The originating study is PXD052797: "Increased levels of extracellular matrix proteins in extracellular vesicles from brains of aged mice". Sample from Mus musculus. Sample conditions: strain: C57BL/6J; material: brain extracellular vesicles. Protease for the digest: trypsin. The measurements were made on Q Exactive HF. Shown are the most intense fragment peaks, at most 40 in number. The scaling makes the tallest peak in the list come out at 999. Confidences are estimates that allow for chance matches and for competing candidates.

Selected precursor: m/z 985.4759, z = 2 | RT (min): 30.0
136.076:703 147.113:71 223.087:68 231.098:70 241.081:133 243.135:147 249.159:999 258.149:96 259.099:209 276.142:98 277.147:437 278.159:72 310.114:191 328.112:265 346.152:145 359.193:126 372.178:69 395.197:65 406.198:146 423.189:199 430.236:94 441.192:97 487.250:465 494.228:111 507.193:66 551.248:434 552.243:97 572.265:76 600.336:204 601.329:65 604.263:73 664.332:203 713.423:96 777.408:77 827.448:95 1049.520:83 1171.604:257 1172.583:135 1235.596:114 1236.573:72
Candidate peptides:
1. YIEESIGESANLLGAM(ox)EK: very strong
Mods: oxidation on M16
Molecular formula: C84H136N20O32S
Theoretical neutral mass: 1968.9350 Da
Error: +1.1 ppm
Share of listed intensity explained: 60%
Bonds covered: 9 of 17
Neutral mass: 1968.937 Da
Fragment assignments:
a2: 249.159
imm. Y: 136.076
y5-CH4SO: 487.250
y5: 551.248
y6-CH4SO: 600.336
y6: 664.332
y3: 423.189
internal-IE: 243.135
b3: 406.198
y3-CH4SO: 359.193
y12: 1235.596
y4: 494.228
y2-H2O: 258.149
y10: 1049.520
y7: 777.408
b5-H2O: 604.263
y1: 147.113
internal-IEE: 372.178